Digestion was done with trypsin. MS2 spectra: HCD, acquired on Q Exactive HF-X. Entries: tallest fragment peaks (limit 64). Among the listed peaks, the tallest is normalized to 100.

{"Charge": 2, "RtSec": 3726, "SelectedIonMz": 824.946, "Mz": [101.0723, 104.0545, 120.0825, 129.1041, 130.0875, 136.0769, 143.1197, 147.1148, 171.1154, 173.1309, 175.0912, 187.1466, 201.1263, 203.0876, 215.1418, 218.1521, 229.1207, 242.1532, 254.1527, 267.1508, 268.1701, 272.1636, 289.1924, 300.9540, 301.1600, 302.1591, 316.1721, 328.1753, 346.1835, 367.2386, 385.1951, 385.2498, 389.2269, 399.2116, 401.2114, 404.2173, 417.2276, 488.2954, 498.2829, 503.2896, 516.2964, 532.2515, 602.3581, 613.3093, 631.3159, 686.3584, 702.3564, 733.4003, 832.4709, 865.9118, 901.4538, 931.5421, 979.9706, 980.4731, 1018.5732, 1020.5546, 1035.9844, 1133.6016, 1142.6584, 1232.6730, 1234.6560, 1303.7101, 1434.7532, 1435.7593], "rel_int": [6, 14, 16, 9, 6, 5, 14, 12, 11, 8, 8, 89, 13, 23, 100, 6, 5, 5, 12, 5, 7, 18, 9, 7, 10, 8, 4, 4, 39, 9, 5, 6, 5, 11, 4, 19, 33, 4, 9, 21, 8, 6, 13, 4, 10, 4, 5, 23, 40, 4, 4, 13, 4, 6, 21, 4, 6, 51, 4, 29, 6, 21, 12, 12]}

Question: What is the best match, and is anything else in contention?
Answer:
1. TLMAVDSVVMVVDAAK 0.99

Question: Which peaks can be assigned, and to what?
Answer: 147.1148 [y1 +K], 218.1521 [y2 +A], 289.1924 [y3 +A], 404.2173 [y4 +D], 503.2896 [y5 +V], 602.3581 [y6 +V], 733.4003 [y7 +M], 832.4709 [y8 +V], 931.5421 [y9 +V], 1018.5732 [y10 +S], 1133.6016 [y11 +D], 1232.6730 [y12 +V], 1303.7101 [y13 +A], 1434.7532 [y14 +M], 215.1418 [b2 +TL], 346.1835 [b3 +M], 516.2964 [b5 +AV], 631.3159 [b6 +D], 129.1041 [y1-H2O], 130.0875 [y1-NH3], 201.1263 [y2-NH3], 272.1636 [y3-NH3], 328.1753 [b3-H2O], 399.2116 [b4-H2O], 498.2829 [b5-H2O], 613.3093 [b6-H2O], 187.1466 [a2], 488.2954 [a5], 143.1197 [int(AV-CO)], 171.1154 [int(AV)], 175.0912 [int(MA-CO)], 203.0876 [int(MA)], 302.1591 [int(MAV)], 316.1721 [int(LMA)], 401.2114 [int(VDSV)], 104.0545 [immonium M], 1435.7593 [y14 isotope]

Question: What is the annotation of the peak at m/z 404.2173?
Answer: The ion y4 accounts for m/z 404.2173: the last 4 residues (DAAK), charge 1+.

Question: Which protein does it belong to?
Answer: Peptide chain release factor 3 (prfC, A0AB35FXF5, Leuconostoc gelidum), residues 100 to 115 (not unique: other genes encoding it, 1).